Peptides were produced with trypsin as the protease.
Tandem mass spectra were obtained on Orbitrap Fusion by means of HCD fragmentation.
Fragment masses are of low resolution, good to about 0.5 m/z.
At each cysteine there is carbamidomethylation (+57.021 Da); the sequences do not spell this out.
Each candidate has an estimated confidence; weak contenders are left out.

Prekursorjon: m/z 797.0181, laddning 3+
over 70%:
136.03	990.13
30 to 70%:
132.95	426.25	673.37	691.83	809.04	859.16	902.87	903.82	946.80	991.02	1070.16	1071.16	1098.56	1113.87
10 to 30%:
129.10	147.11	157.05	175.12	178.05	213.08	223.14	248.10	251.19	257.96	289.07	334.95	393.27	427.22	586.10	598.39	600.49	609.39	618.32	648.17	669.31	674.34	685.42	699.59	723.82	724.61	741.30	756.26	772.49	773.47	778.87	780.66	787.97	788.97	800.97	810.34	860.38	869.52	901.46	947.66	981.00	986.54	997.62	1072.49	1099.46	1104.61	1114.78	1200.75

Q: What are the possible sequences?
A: RYSCSSSTGLTCQEVSCPPGR, 0.99

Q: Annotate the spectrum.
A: 136.03 -> Imm-Y, 673.37 -> y6, 809.04 -> b14(2+), 426.25 -> y4, 902.87 -> b16(2+), 859.16 -> b15(2+), 175.12 -> y1, 674.34 -> y6 M+1, 157.05 -> y1-18, 986.54 -> b9, 772.49 -> y7, 586.10 -> y5, 901.46 -> y8, 741.30 -> b6, 129.10 -> a1, 810.34 -> b7-18, 427.22 -> y4 M+1

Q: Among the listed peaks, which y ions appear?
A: y1, y4, y5, y6, y7 and y8.

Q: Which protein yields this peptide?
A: Fc gamma binding protein (FCGBP, A0A8D1ZJ65), residues 2351 to 2371; the same sequence is also encoded elsewhere (other genes: 2).

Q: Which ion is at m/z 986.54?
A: m/z 986.54 is assigned as b9, that is, the first 9 residues (RYSCSSSTG), charge 1+.

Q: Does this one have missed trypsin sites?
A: Uncut after R1; total 1.